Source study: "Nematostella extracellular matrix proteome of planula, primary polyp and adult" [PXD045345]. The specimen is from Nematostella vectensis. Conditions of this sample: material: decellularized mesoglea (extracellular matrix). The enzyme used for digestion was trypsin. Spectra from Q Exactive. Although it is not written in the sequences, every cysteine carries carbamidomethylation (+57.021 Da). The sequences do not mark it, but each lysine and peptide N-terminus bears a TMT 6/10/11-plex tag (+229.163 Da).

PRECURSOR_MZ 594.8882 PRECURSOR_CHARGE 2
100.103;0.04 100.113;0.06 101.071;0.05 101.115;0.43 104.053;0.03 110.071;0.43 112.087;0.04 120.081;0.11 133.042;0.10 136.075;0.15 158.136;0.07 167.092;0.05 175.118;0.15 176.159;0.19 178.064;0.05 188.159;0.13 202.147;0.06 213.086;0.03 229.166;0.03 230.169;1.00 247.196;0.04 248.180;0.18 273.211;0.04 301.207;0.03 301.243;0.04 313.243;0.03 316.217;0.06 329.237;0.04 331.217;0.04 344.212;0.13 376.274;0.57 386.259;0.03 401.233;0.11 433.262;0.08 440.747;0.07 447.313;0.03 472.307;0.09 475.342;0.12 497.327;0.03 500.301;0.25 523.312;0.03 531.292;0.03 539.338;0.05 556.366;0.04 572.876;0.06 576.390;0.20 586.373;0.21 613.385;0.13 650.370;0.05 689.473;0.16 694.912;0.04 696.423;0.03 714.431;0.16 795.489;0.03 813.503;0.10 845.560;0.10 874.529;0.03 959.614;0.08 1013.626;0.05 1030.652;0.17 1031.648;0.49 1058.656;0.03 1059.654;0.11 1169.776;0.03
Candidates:
1. NGVITVK, 65%
2. NGVLTVK, 30%
The sequence fits with Ile and with Leu.
Measured neutral mass: 1187.762 Da
Ion assignments for the leading candidate:
y1: 376.274
y2: 475.342
y3: 576.390
y4: 689.473
y6: 845.560
b1: 344.212
b2: 401.233
b3: 500.301
b4: 613.385
b5: 714.431
b6: 813.503
y5-NH3^2+: 386.259
b5-H2O: 696.423
b6-H2O: 795.489
a1: 316.217
a3: 472.307
prec-NH3^2+: 586.373
cleaved tag: 230.169